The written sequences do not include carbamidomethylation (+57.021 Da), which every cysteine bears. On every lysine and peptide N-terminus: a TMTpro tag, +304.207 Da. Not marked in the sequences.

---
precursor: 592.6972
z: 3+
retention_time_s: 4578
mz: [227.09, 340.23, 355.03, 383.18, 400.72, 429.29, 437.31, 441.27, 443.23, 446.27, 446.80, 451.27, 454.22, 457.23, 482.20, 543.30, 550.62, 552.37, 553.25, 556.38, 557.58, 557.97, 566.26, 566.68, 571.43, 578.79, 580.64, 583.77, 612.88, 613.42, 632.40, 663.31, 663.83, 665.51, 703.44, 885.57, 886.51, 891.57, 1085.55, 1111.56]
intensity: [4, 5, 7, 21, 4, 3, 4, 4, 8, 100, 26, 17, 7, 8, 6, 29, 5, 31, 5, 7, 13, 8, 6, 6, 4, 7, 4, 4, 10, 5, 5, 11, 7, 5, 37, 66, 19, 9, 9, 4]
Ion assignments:
446.27	y5++
885.57	b6+
552.37	y2+
886.51	b6+ isotope
451.27	y1+
663.31	b10++
612.88	b9++
891.57	y5+
443.23	b6++
556.38	b8++
553.25	y2+ isotope
632.40	b3+
665.51	y3+
1111.56	b8+
437.31	y5-H2O++
Match: IVDGPVPEITK (prob. 99%)
Mass error: +0.4 ppm; Species: Streptomyces formicae; Residues the ladder does not order: I1-D3, G4-V6, P7-E8

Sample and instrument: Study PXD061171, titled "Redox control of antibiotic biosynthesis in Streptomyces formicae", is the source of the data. Sample origin: Streptomyces formicae. enzyme=trypsin. Instrument: Orbitrap Eclipse, CID. Low-resolution MS/MS; allow 0.5 m/z on fragment masses.